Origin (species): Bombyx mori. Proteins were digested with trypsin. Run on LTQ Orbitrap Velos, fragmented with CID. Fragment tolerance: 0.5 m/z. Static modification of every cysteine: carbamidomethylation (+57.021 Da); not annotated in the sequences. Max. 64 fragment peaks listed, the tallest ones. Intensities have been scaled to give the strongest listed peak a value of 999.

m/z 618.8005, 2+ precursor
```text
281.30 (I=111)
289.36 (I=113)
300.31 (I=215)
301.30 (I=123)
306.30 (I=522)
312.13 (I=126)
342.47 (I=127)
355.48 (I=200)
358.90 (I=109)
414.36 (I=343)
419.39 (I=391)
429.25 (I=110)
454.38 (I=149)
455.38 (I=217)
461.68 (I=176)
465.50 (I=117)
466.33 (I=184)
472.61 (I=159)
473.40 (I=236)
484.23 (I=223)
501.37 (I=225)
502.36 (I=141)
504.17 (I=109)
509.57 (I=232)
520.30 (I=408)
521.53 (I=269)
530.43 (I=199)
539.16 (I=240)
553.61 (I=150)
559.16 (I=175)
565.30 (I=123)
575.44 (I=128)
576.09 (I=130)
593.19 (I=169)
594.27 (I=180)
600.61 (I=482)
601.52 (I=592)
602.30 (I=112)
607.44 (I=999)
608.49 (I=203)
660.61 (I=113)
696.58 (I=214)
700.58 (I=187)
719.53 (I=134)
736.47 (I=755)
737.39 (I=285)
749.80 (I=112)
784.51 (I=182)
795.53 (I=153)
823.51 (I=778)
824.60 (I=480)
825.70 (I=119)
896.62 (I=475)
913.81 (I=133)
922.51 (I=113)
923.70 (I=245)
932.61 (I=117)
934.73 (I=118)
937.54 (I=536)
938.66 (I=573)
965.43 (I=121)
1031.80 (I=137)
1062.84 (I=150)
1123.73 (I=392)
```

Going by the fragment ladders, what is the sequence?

Neutral precursor mass: 1235.586 Da, from m/z 618.8005 at charge 2+.

y ions read from the C-terminal end; the starting point is water plus a proton (19.018):
y2 306.30: +287.28 = perhaps M + R, or T + W (order unknown)
y3 419.39: +113.09 = L/I
y4 520.30: +100.91 = T
y5 607.44: +87.14 = S
y6 736.47: +129.03 = E
y7 823.51: +87.04 = S
y8 937.54: +114.03 = N
y? 1123.73: +186.19 = perhaps W, or A + D, or E + G, or S + V (order unknown)
Remainder from the last y ion to MH+: 112.86 = L/I

b ions: N-terminus first, starting mass one proton (1.007):
b? 300.31: +299.30 = perhaps L/I + W (order unknown)
b? 414.36: +114.05 = N
b? 501.37: +87.01 = S

Reading, N- to C-terminus: L<gap 186.19>NSESTL<gap 287.28> (unresolved stretches are given as masses). L is written for L/I.

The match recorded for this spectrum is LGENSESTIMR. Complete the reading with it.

Gap 186.19 -> GE (186.064)
Gap 287.28 -> MR (287.142)
Calculated mass 1235.582 Da; observed 1235.586 Da.

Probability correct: 99%
Ion assignments:
y5: 607.44
y7: 823.51
y6: 736.47
y8: 937.54
y2: 306.30
y7+i: 824.60
y4: 520.30
y10: 1123.73
y3: 419.39
b4: 414.36
y6+i: 737.39
a5: 473.40
b5: 501.37
b3: 300.31
y5+i: 608.49